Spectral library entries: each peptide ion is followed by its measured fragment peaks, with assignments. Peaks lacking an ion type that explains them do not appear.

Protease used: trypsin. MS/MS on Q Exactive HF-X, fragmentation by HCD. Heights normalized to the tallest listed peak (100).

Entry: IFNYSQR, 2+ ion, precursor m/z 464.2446
120.083	88	imm(F)
136.078	35	imm(Y)
175.122	24	y1
233.168	57	a2
261.160	52	b2
390.217	15	y3
553.283	23	y4
650.297	12	y5-NH3
667.325	100	y5
814.397	45	y6
Confidence: very high

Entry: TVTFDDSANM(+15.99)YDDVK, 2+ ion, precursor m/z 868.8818
120.083	9	imm(F)
129.104	9	y1-H2O
130.089	7	y1-NH3
147.115	21	y1
173.131	100	a2
201.126	68	b2
221.132	49	TF-CO internal
246.185	15	y2
249.127	22	TF internal
284.165	18	b3-H2O
302.176	27	b3
361.214	7	y3
364.156	18	TFD internal
431.234	7	b4-H2O
476.242	11	y4
639.309	12	y5
786.345	5	y6
836.390	6	y7-CH4SO
900.388	15	y7
971.426	12	y8
994.460	4	y9-CH4SO
1058.462	16	y9
1109.495	7	y10-CH4SO
1173.487	18	y10
1224.520	10	y11-CH4SO
1288.519	34	y11
1371.584	5	y12-CH4SO
1435.589	14	y12
1472.639	9	y13-CH4SO
1536.641	19	y13
Confidence: very high

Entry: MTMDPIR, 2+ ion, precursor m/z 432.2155
104.055	45	imm(M)
175.122	18	y1
205.104	38	a2
215.088	12	b2-H2O
233.099	20	b2
368.235	8	y3-NH3
385.261	100	y3
500.290	20	y4
631.333	46	y5
732.382	45	y6
Confidence: very high

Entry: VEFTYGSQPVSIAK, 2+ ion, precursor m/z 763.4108
101.073	7	imm(Q)
120.083	20	imm(F)
129.104	7	y1-H2O
136.078	100	imm(Y)
147.115	10	y1
201.126	32	a2
218.153	13	y2
221.132	11	FT-CO internal
229.121	62	b2
249.128	13	FT internal
376.192	11	b3
418.271	12	y4
459.228	9	b4-H2O
477.240	7	b4
614.397	33	y6
829.489	8	y8
886.512	43	y9
1049.578	30	y10
1150.628	17	y11
1297.695	11	y12
Confidence: very high